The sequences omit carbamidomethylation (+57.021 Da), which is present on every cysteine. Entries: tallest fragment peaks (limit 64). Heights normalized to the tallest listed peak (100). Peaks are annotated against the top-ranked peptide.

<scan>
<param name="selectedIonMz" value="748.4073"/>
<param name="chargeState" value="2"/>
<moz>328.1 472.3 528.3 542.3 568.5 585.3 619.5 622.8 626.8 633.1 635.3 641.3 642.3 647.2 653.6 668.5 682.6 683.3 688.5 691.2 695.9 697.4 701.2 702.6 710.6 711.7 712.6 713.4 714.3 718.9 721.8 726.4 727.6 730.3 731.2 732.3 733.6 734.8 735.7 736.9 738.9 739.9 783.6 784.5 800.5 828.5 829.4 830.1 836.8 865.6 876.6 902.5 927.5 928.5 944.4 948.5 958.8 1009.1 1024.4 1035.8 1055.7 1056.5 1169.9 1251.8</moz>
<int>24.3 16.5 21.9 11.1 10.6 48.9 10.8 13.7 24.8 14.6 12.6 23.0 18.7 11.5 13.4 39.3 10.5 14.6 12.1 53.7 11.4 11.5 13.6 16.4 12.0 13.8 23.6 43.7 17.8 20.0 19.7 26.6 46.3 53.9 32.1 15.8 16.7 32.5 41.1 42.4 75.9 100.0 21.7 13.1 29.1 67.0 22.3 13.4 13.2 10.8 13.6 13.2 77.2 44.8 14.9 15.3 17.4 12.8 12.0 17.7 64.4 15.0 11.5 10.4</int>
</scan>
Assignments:
y3 +CHR	472.3
y4 +I	585.3
y5 +Q	713.4
y6 +D	828.5
y7 +V	927.5
y8 +K	1055.7
y11 2+ +VII	691.2
b3 +DVI	328.1
b6 +IKV	668.5
b7 +D	783.6
precursor-H2O 2+	738.9
y5 13C	714.3
b7 13C	784.5
y6 13C	829.4
y7 13C	928.5
y8 13C	1056.5
Candidates, best first:
1) DVIIKVDQICHR (prob. 99%)
Mods: only the fixed ones; Mass error: +1.6 ppm; From protein: SUMO-activating enzyme subunit 1 (Sae1, Q9R1T2); Residues: 141-152; Observed mass: 1494.800 Da

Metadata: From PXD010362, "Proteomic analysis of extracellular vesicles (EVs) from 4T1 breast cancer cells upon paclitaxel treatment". Material from Mus musculus was analysed. The sample: strain: 4T1; material: extracellular vesicles; treatment: paclitaxel; time: 72 h; medium: EV-depleted medium with 5% FBS. MS instrument: LTQ Orbitrap Elite. MS2 resolution: low (0.5 m/z tolerance).